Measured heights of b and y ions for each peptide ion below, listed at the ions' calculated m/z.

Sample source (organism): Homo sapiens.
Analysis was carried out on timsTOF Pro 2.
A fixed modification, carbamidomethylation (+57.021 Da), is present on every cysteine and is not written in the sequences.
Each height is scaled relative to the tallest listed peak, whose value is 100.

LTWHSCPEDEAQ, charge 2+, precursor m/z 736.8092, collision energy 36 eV
218.114 81 y2+
347.156 60 y3+
401.218 66 b3+
462.183 54 y4+
538.277 93 b4+
625.309 49 b5+
688.278 92 y6+
785.340 60 b6+
882.393 19 b7+
1011.435 100 b8+
1072.400 54 y9+
1126.462 57 b9+
1255.505 80 b10+
1258.479 50 y10+
1326.542 43 b11+

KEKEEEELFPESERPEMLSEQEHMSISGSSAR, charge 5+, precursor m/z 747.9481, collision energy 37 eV
387.187 56 b6++
451.709 56 b7++
477.242 40 y5+
508.251 55 b8++
515.282 49 b4+
516.748 32 y10++
564.274 52 y6+
581.785 100 b9++
630.311 44 b10++
644.325 40 b5+
677.358 55 y7+
709.820 63 y13++
753.336 60 y14++
764.390 63 y8+
773.368 33 b6+
875.398 31 y16++
895.430 55 y9+
902.410 57 b7+
988.446 48 y18++
1015.494 56 b8+
1032.489 31 y10+
1161.532 44 y11+
1162.563 41 b9+
1289.590 22 y12+

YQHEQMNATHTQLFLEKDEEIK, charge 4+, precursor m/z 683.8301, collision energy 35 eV
292.129 59 b2+
381.206 55 y6++
389.239 77 y3+
409.169 75 b6++
429.188 100 b3+
466.190 80 b7++
518.282 44 y4+
558.231 49 b4+
633.309 64 y5+
671.286 59 b11++
686.289 79 b5+
746.898 99 y12++
761.404 47 y6+
791.857 74 b13++
815.428 54 y13++
817.330 61 b6+
865.391 70 b14++
890.447 66 y7+
921.933 49 b15++
958.492 77 y16++
1002.410 49 b8+
1003.531 34 y8+
1103.458 57 b9+
1150.599 35 y9+
1152.562 57 y19++

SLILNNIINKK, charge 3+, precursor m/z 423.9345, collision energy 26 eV
275.208 64 y2+
314.207 60 b3+
389.251 42 y3+
422.256 62 y7++
478.798 100 y8++
502.335 35 y4+
535.340 71 y9++
541.334 29 b5+
615.419 61 y5+
655.377 85 b6+
729.462 69 y6+
843.505 6 y7+
956.589 67 y8+